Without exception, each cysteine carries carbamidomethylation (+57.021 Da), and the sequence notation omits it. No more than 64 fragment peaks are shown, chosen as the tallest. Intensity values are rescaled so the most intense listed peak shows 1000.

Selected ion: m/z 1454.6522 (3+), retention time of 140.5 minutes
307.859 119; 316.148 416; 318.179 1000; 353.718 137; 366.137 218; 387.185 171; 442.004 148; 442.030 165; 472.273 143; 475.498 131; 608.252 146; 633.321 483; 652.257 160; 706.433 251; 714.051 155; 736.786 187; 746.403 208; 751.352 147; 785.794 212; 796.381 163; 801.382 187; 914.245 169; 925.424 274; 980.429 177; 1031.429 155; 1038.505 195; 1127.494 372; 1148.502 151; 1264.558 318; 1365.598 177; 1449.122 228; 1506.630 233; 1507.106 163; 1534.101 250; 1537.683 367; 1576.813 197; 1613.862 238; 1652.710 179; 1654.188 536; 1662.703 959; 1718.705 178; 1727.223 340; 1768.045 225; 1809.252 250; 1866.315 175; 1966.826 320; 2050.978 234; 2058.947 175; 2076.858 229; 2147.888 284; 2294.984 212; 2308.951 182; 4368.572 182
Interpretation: FVAISDLYEPTDDGTESQVFASSSYDATTHFETTCNDIK
Chance of being right: 90%
Mods: only the fixed ones
Cleavages seen: 14 of 38
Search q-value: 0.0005
Protein's organism: Sparus aurata
Measured neutral mass: 4360.935 Da
Fragment ions: {"b3": 318.179, "y30²⁺": 1662.703, "y30-NH3²⁺": 1654.188, "b6": 633.321, "y5-H2O²⁺": 316.148, "y9": 1127.494, "y13": 1537.683, "y31²⁺": 1727.223, "y10": 1264.558, "y19": 2147.888, "y18": 2076.858, "y20": 2294.984, "b7": 746.403, "b9": 1038.505, "y14": 1652.710, "y31-NH3²⁺": 1718.705, "y8": 980.429, "y11": 1365.598, "int(AISD)": 387.185}

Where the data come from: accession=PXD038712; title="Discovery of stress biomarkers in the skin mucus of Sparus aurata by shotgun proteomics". The sample under study is from Sparus aurata. enzyme=trypsin. Measurements were performed with Q Exactive as the instrument.